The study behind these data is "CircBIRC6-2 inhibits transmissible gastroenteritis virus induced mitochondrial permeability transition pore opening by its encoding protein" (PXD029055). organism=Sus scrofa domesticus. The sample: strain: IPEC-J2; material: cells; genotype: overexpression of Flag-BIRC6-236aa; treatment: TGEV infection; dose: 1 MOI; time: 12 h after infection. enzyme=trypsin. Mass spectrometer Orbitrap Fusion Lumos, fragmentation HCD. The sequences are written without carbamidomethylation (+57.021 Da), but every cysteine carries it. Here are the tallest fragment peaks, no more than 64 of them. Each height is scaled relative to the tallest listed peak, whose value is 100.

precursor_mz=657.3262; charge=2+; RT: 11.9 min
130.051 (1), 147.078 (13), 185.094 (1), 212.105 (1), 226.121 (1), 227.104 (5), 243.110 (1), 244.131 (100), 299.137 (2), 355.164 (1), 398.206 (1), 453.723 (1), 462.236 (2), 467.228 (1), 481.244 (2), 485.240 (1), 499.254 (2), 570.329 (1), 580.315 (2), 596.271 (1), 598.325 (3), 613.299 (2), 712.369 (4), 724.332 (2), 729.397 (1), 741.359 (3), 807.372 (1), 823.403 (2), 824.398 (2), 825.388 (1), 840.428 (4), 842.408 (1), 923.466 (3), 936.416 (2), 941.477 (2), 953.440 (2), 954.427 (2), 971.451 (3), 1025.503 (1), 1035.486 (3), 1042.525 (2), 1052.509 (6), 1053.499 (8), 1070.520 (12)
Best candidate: VPNSSLNQTEPQ
How sure: almost certain, 99%
Modifications: none
Error: +9.1 ppm
Share of listed intensity explained: 85%
Bond coverage: 8 of 11
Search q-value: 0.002
Observed mass: 1312.638 Da
Residues whose order the peaks leave open: V1-S4
Assigned peaks: 147.078 is y1+, 244.131 is y2+, 398.206 is b4+, 485.240 is b5+, 598.325 is b6+, 712.369 is b7+, 840.428 is b8+, 941.477 is b9+, 1070.520 is b10+, 130.051 is y1-NH3+, 226.121 is y2-H2O+, 227.104 is y2-NH3+, 355.164 is y3-H2O+, 467.228 is b5-H2O+, 580.315 is b6-H2O+, 823.403 is b8-NH3+, 923.466 is b9-H2O+, 1052.509 is b10-H2O+, 1053.499 is b10-NH3+, 570.329 is a6+, 1042.525 is a10+, 212.105 is int(PN), 243.110 is int(NQ), 299.137 is int(PNS), 499.254 is int(PNSSL), 613.299 is int(PNSSLN)